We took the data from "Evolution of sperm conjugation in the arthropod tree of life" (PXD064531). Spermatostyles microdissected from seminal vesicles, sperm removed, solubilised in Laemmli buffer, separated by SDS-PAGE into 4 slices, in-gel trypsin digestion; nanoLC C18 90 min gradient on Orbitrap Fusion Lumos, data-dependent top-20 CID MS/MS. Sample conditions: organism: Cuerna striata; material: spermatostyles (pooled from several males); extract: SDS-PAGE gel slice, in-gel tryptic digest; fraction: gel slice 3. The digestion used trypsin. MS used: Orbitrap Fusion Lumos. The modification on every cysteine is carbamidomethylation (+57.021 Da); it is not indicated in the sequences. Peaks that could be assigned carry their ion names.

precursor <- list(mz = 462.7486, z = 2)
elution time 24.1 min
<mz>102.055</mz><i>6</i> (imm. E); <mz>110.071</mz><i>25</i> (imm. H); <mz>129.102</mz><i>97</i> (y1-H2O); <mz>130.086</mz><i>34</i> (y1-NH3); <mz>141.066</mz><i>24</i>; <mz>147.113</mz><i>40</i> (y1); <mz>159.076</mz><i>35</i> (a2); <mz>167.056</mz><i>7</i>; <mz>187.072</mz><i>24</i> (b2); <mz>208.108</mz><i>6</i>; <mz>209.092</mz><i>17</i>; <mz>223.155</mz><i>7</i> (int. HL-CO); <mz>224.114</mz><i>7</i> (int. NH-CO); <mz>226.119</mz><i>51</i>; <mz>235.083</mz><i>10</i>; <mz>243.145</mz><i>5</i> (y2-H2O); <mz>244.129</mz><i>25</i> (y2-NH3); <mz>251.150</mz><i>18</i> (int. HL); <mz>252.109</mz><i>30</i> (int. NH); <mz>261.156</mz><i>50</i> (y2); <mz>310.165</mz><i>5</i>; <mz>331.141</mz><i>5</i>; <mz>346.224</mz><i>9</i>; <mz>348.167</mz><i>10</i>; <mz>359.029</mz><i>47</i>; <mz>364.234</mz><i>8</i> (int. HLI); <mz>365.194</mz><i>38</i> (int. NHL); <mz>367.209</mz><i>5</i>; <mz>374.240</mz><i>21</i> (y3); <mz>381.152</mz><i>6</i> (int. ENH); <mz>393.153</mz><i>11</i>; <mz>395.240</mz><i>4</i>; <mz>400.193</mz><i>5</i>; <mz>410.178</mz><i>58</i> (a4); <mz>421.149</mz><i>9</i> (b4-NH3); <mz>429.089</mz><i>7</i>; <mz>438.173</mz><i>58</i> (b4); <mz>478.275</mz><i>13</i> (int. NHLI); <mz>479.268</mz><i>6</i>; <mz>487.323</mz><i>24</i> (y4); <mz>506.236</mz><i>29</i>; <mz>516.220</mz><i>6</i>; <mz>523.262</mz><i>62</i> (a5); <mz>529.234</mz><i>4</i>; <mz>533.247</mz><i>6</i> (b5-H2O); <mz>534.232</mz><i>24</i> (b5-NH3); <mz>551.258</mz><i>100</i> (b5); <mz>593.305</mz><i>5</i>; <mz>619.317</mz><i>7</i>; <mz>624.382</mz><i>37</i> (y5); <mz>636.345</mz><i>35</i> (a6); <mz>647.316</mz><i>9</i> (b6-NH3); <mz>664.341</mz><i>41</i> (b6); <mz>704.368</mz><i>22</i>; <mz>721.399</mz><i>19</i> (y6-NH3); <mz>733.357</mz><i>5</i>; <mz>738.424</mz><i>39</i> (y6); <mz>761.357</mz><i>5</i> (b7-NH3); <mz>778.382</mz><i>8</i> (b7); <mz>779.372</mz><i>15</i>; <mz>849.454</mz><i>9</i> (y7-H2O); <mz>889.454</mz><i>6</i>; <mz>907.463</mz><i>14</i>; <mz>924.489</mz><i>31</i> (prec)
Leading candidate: GENHLINK - 99%
Elemental formula: C39H65N13O13 | Matched intensity: 76% | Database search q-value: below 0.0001 | Precursor neutral mass: 923.483 Da